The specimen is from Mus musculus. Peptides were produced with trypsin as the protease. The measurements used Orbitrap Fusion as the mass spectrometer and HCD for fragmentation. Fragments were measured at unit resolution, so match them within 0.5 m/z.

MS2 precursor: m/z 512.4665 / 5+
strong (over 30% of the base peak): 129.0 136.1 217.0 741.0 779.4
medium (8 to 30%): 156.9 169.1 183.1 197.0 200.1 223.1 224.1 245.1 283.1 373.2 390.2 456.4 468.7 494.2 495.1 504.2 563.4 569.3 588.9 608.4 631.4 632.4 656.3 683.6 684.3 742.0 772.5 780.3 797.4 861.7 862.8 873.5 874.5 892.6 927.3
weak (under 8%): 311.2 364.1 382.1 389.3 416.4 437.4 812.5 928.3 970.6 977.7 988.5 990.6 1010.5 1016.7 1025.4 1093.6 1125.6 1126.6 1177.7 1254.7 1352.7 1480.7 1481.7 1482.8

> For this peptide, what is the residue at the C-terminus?
Lysine, K.

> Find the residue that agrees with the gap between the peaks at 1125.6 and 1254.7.
Gap of 129.1 observed, consistent with residue mass 129.0 for glutamate (E).

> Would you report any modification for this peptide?
Modifications to report: none.

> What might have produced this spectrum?
YFAQPVMKIPEEHDLESQIRK (confidence 0.99)

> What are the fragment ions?
* 416.4 = y3
* 631.4 = y5
* 873.5 = y7
* 437.4 = y7(2+)
* 988.5 = y8
* 495.1 = y8(2+)
* 1125.6 = y9
* 563.4 = y9(2+)
* 1254.7 = y10
* 1480.7 = y12
* 741.0 = y12(2+)
* 797.4 = y13(2+)
* 861.7 = y14(2+)
* 927.3 = y15(2+)
* 1025.4 = y17(2+)
* 311.2 = b2
* 382.1 = b3
* 129.0 = y1-18
* 970.6 = y8-18
* 364.1 = b3-18
* 283.1 = a2
* 136.1 = imm Y
* 1126.6 = y9 isotope

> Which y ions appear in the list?
y3, y5, y7, y8, y9, y10, y12, y13, y14, y15 and y17.